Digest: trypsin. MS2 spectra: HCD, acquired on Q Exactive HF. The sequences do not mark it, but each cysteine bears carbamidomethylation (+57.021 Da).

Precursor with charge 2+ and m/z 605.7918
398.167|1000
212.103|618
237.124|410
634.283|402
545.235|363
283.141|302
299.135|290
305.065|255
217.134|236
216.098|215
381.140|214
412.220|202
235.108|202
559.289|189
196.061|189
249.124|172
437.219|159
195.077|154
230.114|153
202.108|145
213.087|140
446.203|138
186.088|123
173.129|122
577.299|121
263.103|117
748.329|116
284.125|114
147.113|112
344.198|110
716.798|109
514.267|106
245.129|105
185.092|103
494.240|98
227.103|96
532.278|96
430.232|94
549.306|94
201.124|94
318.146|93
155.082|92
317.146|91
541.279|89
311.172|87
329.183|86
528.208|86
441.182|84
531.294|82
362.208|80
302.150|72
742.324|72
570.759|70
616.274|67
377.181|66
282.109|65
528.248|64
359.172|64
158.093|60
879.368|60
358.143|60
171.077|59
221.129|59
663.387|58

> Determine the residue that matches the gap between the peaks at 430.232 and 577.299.
The two peaks differ by 147.067; this matches phenylalanine (F), residue mass 147.068.

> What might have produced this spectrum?
- LSQTFPNADFA (secure)

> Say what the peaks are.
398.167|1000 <none>
212.103|618 <none>
237.124|410 <y2>
634.283|402 <y6>
545.235|363 <none>
283.141|302 <none>
299.135|290 <none>
305.065|255 <none>
217.134|236 <none>
216.098|215 <none>
381.140|214 <none>
412.220|202 <b4-18>
235.108|202 <none>
559.289|189 <b5-18>
196.061|189 <none>
249.124|172 <none>
437.219|159 <none>
195.077|154 <none>
230.114|153 <none>
202.108|145 <none>
213.087|140 <none>
446.203|138 <none>
186.088|123 <none>
173.129|122 <a2>
577.299|121 <b5>
263.103|117 <none>
748.329|116 <none>
284.125|114 <none>
147.113|112 <none>
344.198|110 <none>
716.798|109 <none>
514.267|106 <none>
245.129|105 <none>
185.092|103 <none>
494.240|98 <none>
227.103|96 <none>
532.278|96 <none>
430.232|94 <b4>
549.306|94 <a5>
201.124|94 <b2>
318.146|93 <none>
155.082|92 <none>
317.146|91 <none>
541.279|89 <none>
311.172|87 <b3-18>
329.183|86 <b3>
528.208|86 <none>
441.182|84 <none>
531.294|82 <none>
362.208|80 <none>
302.150|72 <none>
742.324|72 <none>
570.759|70 <none>
616.274|67 <y6-18>
377.181|66 <none>
282.109|65 <none>
528.248|64 <none>
359.172|64 <none>
158.093|60 <none>
879.368|60 <none>
358.143|60 <none>
171.077|59 <none>
221.129|59 <none>
663.387|58 <none>

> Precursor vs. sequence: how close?
m/z (calc) = 605.7906; error = +2.0 ppm.

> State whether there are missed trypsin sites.
None were missed.